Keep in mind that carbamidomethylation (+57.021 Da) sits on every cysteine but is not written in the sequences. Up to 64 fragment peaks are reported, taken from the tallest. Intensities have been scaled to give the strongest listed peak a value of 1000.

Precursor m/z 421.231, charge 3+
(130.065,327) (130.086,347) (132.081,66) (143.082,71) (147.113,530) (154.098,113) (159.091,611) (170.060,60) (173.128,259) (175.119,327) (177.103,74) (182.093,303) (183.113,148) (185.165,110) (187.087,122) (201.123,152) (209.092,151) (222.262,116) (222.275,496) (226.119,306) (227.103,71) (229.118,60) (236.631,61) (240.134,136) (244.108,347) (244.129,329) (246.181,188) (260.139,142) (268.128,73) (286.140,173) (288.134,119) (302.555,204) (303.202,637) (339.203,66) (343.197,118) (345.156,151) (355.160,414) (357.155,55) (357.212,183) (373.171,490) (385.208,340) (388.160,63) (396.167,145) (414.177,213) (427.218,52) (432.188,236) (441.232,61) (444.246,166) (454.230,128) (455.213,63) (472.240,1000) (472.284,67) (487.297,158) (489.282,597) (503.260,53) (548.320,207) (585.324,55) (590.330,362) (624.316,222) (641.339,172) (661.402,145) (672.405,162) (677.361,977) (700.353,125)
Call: DKEVISTWGVK (0.99)
Chemical formula: C57H92N14O18
Intensity explained: 64%
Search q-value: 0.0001
Measured neutral mass: 1260.671 Da
Ions assigned:
(130.065,327)[none] (130.086,347)[y1-NH3] (132.081,66)[none] (143.082,71)[none] (147.113,530)[y1] (154.098,113)[none] (159.091,611)[imm W] (170.060,60)[none] (173.128,259)[int. IS-CO] (175.119,327)[none] (177.103,74)[none] (182.093,303)[none] (183.113,148)[int. IS-H2O] (185.165,110)[none] (187.087,122)[b3²⁺] (201.123,152)[int. IS] (209.092,151)[none] (222.262,116)[none] (222.275,496)[none] (226.119,306)[b2-H2O] (227.103,71)[b2-NH3] (229.118,60)[int. EV] (236.631,61)[y4-NH3²⁺] (240.134,136)[none] (244.108,347)[int. WG] (244.129,329)[b2] (246.181,188)[y2] (260.139,142)[int. TW-CO] (268.128,73)[none] (286.140,173)[none] (288.134,119)[int. TW] (302.555,204)[none] (303.202,637)[y3] (339.203,66)[int. KEV-H2O] (343.197,118)[none] (345.156,151)[int. TWG] (355.160,414)[b3-H2O] (357.155,55)[none] (357.212,183)[int. KEV] (373.171,490)[b3] (385.208,340)[none] (388.160,63)[none] (396.167,145)[none] (414.177,213)[none] (427.218,52)[none] (432.188,236)[int. STWG] (441.232,61)[none] (444.246,166)[a4] (454.230,128)[b4-H2O] (455.213,63)[b4-NH3] (472.240,1000)[b4] (472.284,67)[none] (487.297,158)[none] (489.282,597)[y4] (503.260,53)[none] (548.320,207)[none] (585.324,55)[b5] (590.330,362)[y5] (624.316,222)[none] (641.339,172)[none] (661.402,145)[none] (672.405,162)[none] (677.361,977)[y6] (700.353,125)[none]

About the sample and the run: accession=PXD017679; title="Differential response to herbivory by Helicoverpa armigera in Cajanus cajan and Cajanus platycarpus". Source organism: Cajanus cajan. Recorded for this sample: material: leaf. Proteolysis was carried out with trypsin. Instrument of acquisition: Q Exactive HF.